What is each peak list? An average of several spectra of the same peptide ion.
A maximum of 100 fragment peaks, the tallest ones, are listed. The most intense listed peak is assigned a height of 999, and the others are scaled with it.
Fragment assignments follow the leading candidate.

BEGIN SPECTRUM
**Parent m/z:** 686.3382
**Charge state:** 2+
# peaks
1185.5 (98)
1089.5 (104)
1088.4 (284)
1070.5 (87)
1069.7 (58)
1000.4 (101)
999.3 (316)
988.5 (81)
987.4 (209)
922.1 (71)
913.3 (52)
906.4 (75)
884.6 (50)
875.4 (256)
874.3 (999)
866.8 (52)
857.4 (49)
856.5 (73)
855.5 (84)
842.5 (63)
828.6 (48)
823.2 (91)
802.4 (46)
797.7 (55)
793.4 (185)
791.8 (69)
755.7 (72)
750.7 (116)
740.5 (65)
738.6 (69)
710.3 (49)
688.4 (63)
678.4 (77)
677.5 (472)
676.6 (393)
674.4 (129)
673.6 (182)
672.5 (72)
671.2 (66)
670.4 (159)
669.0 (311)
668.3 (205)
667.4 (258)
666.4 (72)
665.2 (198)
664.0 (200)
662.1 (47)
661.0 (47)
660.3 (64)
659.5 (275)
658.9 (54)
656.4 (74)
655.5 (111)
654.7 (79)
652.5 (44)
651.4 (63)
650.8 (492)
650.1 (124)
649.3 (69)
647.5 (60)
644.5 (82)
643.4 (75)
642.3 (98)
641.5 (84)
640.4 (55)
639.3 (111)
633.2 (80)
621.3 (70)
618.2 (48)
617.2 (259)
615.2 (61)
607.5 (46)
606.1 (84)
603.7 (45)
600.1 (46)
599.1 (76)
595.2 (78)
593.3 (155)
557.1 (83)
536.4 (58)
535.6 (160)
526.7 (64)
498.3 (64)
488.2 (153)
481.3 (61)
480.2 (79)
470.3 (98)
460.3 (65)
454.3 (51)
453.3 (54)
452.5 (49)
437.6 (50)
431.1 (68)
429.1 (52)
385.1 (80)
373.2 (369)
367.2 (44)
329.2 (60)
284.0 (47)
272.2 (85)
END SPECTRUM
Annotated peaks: y2 at 272.2; b2 at 284.0; y3 at 373.2; b3 at 385.1; b4-H2O at 480.2; y4 at 488.2; b4 at 498.3; y10²⁺ at 593.3; y5 at 617.2; y5 isotope at 618.2; prec-H2O²⁺ at 677.5; y7 at 874.3; y7 isotope at 875.4; y8 at 987.4; y8 isotope at 988.5; b8 at 999.3; b8 isotope at 1000.4; y9 at 1088.4; y9 isotope at 1089.5; y10 at 1185.5
Interpretation: WPTIWAEDTPR
Est. probability: 99%
Alternative assignments: -
Formula: C64H90N16O18
Backbone bonds with an ion: 8 of 10

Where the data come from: The sample was taken from Schizosaccharomyces pombe. Note that fragmentation was by CID. MS2 resolution: low (0.5 m/z tolerance).